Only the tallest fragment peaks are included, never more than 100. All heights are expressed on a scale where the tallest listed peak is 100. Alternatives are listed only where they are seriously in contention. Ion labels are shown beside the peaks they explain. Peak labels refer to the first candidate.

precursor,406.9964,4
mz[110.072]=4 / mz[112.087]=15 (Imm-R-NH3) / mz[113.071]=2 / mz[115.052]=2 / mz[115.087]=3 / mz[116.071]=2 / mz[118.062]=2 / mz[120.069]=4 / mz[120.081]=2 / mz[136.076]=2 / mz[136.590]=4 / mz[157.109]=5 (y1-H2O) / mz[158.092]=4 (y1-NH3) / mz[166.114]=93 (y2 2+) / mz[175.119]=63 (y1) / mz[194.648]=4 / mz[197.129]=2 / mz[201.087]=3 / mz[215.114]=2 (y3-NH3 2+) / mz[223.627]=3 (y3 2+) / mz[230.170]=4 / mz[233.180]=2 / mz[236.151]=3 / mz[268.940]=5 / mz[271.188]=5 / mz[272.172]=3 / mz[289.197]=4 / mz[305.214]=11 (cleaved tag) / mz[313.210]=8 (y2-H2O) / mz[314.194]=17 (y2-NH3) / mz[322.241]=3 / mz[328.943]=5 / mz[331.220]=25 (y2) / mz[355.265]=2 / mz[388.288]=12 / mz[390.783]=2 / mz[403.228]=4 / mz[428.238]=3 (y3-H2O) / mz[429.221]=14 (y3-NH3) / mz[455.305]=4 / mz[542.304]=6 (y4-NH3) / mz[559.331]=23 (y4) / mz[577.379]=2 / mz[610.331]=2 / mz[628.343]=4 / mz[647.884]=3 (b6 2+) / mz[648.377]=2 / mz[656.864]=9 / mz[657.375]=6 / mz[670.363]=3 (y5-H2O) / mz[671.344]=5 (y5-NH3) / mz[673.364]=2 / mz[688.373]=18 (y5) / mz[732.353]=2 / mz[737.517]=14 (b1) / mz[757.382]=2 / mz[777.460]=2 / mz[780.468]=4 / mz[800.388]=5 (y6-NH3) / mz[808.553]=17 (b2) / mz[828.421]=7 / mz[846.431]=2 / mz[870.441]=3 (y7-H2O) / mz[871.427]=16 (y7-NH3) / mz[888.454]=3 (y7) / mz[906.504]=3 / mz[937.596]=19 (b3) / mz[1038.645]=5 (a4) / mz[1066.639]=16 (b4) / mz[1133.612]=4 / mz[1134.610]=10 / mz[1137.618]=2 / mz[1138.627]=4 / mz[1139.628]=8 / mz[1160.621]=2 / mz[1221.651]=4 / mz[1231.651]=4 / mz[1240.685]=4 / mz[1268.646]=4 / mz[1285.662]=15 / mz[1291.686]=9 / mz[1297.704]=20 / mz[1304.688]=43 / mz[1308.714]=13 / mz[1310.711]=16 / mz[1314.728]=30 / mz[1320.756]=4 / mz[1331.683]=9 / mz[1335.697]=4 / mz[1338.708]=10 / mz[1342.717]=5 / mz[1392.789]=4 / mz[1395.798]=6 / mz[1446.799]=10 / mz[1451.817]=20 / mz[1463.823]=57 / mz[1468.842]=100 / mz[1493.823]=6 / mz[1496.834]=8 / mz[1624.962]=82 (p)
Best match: [+304.2071]-K[+304.2071]AEELDRR
Probability: 0.99
Close rivals: none
Modifications: a TMTpro tag on the N-terminus and a TMTpro tag on K1
Elemental formula: C57[13C]14H123N17[15N]4O21
Monoisotopic mass: 1623.9553 Da
Bond coverage: 7 of 7
Source protein: Secretory carrier-associated membrane protein (SCAMP3, A0A9F5ISC1)
Protein positions: 124-131
Residues the ladder does not order: none

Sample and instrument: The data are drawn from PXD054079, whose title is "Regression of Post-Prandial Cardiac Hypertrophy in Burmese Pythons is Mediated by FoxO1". organism=Python bivittatus. Sample details: material: heart ventricle tissue; mixed: pooled feeding timepoints (TMT multiplex). The peptides come from proteins digested with trypsin. Mass spectrometer: Q Exactive HF-X. The software merged each recognised isotope cluster into one peak at charge 1.